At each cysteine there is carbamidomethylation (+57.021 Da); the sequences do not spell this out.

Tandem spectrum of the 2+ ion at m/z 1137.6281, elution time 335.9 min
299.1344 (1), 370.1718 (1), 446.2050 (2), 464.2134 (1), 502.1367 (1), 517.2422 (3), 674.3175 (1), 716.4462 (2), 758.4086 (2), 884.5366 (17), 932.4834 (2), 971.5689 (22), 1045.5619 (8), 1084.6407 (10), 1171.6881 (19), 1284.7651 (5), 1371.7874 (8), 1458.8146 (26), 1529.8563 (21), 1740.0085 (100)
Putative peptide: SGTAFAPIASSLSLSPAPLAFLR
Match confidence: 0.99
PTMs: none
Theoretical neutral mass: 2273.2420 Da
Precursor error: -0.1 ppm
Protein match: U3 small nucleolar ribonucleoprotein complex-associated protein, putative (BN1205_047710, B9PUT6)
Protein positions: 151-173
Species: Toxoplasma gondii
Ion assignments: 299.1344 b4-H2O, 446.2050 b5-H2O, 464.2134 b5, 517.2422 b6-H2O, 716.4462 y6, 884.5366 y8, 971.5689 y9, 1084.6407 y10, 1171.6881 y11, 1284.7651 y12, 1371.7874 y13, 1458.8146 y14, 1529.8563 y15, 1740.0085 y17

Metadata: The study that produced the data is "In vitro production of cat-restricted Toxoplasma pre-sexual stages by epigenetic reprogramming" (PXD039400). The study's record names Homo sapiens and Toxoplasma gondii RH. Sample conditions: strain: RH AP2XII-1 mAID / AP2XI-2 mAID; material: infected human foreskin fibroblast cells; genotype: AP2XII-1 and AP2XI-2 conditional double knockdown (auxin-inducible degron); treatment: indole-3-acetic acid (AP2 depletion); time: 48 h; medium: DMEM with 10% fetal bovine serum. Enzyme: trypsin. Instrument for these spectra: Q Exactive HF.